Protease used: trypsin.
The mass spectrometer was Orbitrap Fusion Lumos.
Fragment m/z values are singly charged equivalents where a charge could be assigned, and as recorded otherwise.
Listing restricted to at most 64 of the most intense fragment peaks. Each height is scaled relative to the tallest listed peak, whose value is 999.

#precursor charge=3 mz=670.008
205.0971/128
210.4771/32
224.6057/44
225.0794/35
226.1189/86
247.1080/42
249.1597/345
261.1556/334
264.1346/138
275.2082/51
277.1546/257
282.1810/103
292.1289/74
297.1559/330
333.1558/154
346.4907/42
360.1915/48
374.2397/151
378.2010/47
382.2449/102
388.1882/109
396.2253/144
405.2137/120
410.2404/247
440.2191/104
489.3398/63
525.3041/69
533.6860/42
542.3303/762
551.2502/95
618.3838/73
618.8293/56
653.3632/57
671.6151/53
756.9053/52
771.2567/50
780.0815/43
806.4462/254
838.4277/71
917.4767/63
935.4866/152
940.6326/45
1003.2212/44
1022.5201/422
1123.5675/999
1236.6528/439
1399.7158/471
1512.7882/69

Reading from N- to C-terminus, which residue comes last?
Lysine (K)

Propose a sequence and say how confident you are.
* GFQYLYLTSEGMETLKK, 99%

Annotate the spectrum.
y(10) = 1123.57; y(12) = 1399.72; y(11) = 1236.65; y(9) = 1022.52; internal-YL-CO = 249.16; internal-YL = 277.15; y(7) = 806.45; b(3) = 333.16; y(8) = 935.49; internal-QY-CO = 264.13; b(2) = 205.10; internal-QYL = 405.21; internal-YLY = 440.22; internal-QY = 292.13; y(5) = 618.38; y(14)++ = 838.43; y(13) = 1512.79; y(8)-H2O = 917.48; y(4) = 489.34; y(11)++ = 618.83; y(13)++ = 756.91; y(2) = 275.21; internal-YLT-H2O = 360.19; internal-YLT = 378.20